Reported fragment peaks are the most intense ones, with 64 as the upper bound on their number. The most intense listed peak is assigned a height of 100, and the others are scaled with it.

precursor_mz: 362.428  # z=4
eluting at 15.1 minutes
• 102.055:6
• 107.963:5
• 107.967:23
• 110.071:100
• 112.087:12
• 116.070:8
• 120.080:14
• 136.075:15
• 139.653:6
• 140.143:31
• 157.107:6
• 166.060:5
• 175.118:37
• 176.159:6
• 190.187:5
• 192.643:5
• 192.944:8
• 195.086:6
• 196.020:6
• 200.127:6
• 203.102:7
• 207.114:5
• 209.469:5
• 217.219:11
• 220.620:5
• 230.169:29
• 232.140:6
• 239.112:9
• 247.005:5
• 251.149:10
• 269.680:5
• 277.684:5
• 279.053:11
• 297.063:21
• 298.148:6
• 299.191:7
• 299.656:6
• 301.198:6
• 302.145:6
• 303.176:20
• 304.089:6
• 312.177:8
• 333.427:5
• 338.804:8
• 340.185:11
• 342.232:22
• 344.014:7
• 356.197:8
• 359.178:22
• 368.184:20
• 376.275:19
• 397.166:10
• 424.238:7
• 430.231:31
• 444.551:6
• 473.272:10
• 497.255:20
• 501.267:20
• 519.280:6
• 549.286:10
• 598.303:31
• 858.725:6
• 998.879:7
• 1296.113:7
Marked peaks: {"immonium H": 110.071, "y1": 175.118, "y5": 598.303, "b2-H3PO4": 430.231, "whole tag": 230.169, "y6-H2O++": 359.178, "b3-H3PO4": 501.267, "y6++": 368.184, "y4": 497.255, "y2": 303.176, "immonium R-NH3": 112.087, "b1": 397.166, "LH internal": 251.149, "HT internal": 239.112, "y1-H2O": 157.107, "GH internal": 195.086, "y5++": 299.656, "y3++": 220.620}
Ranked matches:
#1 [TMT6plex]-S[Phospho]MALHTGHQR, 0.99
PTMs: a TMT 6/10/11-plex tag on the N-terminus and phosphorylation on S1 | Cleavages seen: 7 of 9 | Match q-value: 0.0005 | From protein: Protein ITPRID2 isoform X1 (itprid2, A0AC58GHL7) | Species: Danio rerio | Observed mass: 1445.683 Da | Stretches of unproven order: M2-L4

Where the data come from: The biological source of the sample is Danio rerio. Sample details: material: liver; extract: IMAC phosphopeptide enrichment; tmt mix: wild type and elovl6 knockout livers. The digest was prepared with trypsin. Instrument = Q Exactive Plus; fragmentation = HCD.